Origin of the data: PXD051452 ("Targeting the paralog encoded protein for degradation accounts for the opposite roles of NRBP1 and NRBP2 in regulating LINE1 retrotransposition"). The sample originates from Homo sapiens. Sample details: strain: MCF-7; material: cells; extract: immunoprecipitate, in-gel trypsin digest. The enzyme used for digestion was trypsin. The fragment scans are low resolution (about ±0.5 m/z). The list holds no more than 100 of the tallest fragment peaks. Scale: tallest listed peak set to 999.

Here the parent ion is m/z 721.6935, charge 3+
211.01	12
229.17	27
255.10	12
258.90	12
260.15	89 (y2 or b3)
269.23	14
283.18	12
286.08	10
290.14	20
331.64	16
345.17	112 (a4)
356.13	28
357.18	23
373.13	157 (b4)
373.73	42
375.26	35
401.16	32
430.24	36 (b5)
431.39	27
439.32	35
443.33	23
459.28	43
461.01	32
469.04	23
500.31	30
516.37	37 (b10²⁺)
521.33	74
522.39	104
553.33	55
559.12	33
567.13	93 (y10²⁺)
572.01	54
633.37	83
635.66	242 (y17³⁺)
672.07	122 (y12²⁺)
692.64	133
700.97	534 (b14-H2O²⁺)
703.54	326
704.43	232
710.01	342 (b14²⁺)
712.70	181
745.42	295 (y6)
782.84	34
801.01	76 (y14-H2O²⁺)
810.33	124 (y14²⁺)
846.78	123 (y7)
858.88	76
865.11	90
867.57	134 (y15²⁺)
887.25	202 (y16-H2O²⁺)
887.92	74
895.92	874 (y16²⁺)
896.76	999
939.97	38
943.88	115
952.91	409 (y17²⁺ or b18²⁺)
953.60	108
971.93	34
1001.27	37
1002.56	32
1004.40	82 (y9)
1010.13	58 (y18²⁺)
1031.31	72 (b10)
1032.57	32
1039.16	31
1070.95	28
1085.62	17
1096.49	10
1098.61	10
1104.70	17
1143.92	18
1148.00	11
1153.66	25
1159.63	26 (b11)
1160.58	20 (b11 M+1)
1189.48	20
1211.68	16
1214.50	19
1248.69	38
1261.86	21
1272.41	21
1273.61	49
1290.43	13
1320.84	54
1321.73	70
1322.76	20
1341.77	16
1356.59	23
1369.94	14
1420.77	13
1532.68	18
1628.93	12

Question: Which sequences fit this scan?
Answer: SGDLGDM[Oxidation]EPLKGTTPLM[Oxidation]QKI
How sure: secure, 99%

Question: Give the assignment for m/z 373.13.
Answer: Assignment for m/z 373.13: b4, i.e. the first 4 residues (SGDL), charge 1+.